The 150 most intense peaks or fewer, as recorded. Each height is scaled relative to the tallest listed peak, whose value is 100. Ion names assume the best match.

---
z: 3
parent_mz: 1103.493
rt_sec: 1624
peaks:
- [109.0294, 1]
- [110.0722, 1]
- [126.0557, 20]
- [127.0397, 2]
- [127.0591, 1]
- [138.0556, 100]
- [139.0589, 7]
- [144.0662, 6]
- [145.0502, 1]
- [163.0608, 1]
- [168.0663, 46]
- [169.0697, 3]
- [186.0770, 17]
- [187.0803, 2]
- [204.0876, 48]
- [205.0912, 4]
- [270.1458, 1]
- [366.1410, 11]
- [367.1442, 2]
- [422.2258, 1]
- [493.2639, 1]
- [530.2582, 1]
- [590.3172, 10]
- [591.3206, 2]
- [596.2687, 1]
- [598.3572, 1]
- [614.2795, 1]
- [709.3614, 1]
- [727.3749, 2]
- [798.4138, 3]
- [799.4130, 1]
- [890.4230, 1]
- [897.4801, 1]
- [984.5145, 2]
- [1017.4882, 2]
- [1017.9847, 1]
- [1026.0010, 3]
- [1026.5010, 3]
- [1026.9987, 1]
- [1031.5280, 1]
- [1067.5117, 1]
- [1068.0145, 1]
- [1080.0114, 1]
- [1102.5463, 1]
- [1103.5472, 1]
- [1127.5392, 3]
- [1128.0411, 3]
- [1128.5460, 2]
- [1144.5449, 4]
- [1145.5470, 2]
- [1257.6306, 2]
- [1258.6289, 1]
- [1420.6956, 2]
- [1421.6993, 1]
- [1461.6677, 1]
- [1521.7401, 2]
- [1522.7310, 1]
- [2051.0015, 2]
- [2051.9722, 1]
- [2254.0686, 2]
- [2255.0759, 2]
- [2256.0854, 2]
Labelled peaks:
mz,ion
138.0556,HexNAc fragment
139.0589,HexNAc fragment M+1
144.0662,HexNAc fragment
168.0663,HexNAc-2H2O
169.0697,HexNAc-2H2O M+1
186.0770,HexNAc-H2O
187.0803,HexNAc-H2O M+1
204.0876,HexNAc
205.0912,HexNAc M+1
366.1410,HexHexNAc
367.1442,HexHexNAc M+1
422.2258,y(4)
590.3172,y(6)
591.3206,y(6) M+1
709.3614,y(7)-H2O
727.3749,y(7)
798.4138,y(8)
799.4130,y(8) M+1
984.5145,y(10)
1026.0010,Y0^2
1026.5010,Y0^2 M+1
1026.9987,Y0^2 M+2
1127.5392,Y1^2
1128.0411,Y1^2 M+1
1128.5460,Y1^2 M+2
1144.5449,y(11)
1145.5470,y(11) M+1
1257.6306,y(12)
1258.6289,y(12) M+1
1420.6956,y(13)
1421.6993,y(13) M+1
1521.7401,y(14)
1522.7310,y(14) M+1
2051.0015,Y0
2254.0686,Y1
2255.0759,Y1 M+1
2256.0854,Y1 M+2
Call: SSLNQTYIC(+57.02)SVAHPASSTK plus an N-glycan near 1257 Da; its composition is open
Probability correct: 90%
Alternative assignments: none close
Measured neutral mass: 3307.457 Da

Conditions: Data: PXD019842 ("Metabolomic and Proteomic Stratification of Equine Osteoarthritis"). The biological material was derived from Equus caballus. Sample conditions: material: synovial fluid; extract: native (no depletion). Digestion of the proteins employed trypsin. Instrument for these spectra: Q Exactive.